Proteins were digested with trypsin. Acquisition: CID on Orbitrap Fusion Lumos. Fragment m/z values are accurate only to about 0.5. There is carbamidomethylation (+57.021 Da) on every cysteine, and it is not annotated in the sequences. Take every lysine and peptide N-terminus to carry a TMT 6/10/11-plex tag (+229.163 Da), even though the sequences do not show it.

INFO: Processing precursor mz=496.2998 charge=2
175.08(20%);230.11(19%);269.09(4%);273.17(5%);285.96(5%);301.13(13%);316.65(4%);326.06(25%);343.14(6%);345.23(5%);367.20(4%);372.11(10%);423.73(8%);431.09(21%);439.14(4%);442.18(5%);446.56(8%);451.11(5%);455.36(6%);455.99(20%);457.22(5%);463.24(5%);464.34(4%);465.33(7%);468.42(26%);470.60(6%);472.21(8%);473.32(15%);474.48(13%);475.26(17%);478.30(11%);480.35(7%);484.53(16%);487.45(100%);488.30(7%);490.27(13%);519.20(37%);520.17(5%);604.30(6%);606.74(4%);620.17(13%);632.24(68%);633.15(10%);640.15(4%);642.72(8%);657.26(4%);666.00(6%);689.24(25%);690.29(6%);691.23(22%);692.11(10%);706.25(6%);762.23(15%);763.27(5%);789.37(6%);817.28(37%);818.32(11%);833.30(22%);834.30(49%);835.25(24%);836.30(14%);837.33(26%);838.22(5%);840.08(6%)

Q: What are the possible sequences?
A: AAFLGQR
Probability: 0.99

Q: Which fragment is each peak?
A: 175.08 y1, 273.17 a1, 285.96 y2-NH3, 301.13 b1, 372.11 b2, 487.45 precursor-H2O(2+), 519.20 b3, 520.17 b3 iso1, 604.30 a4, 620.17 y5, 632.24 b4, 633.15 b4 iso1, 689.24 b5, 690.29 b5 iso1, 691.23 y6, 692.11 y6 iso1, 789.37 a6, 817.28 b6, 818.32 b6 iso1

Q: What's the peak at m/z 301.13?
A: The annotation at m/z 301.13 is b1, which stands for the first residue (A), charge 1+.

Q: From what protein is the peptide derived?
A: Myotubularin-related protein 5 (SBF1, O95248), residues 403 to 409.

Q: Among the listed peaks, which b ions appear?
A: b1, b2, b3, b4, b5 and b6.

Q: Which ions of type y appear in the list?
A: y1, y5 and y6.